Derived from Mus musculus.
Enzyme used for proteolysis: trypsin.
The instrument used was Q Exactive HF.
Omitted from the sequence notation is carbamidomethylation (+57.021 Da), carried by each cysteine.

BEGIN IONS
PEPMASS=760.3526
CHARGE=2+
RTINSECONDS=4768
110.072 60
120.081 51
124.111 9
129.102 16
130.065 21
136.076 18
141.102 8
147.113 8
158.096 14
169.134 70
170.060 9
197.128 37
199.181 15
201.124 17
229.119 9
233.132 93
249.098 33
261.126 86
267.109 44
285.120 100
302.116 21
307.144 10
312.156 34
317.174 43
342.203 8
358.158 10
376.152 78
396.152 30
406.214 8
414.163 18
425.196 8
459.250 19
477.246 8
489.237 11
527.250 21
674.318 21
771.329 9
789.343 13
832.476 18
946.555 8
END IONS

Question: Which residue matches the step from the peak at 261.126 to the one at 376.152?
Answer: Delta = 115.026; match: aspartate (D) (residue mass 115.027).

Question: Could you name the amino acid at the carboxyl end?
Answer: E (glutamate).

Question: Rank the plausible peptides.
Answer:
* M[+15.9949]LDLLEDFLEHE | near certain, 99%

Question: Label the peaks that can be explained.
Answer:
ion	m/z
y2	285.120
y3	414.163
y4	527.250
y5	674.318
y6	789.343
b2	261.126
b3	376.152
b4	489.237
y2-18	267.109
y3-18	396.152
y6-18	771.329
b2-64	197.128
b3-64	312.156
a2	233.132
internal LD-28	201.124
internal LD	229.119
internal LDL	342.203
H immonium	110.072
F immonium	120.081

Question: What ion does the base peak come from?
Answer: Ion: y2. m/z: 285.120. Corresponds to the last 2 residues (HE), charge 1+.

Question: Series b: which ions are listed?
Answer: b2, b3 and b4.

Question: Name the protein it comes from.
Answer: Chromodomain-helicase-DNA-binding protein 4 (Chd4, Q6PDQ2), residues 1071 to 1082.

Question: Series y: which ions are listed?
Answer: y2, y3, y4, y5 and y6.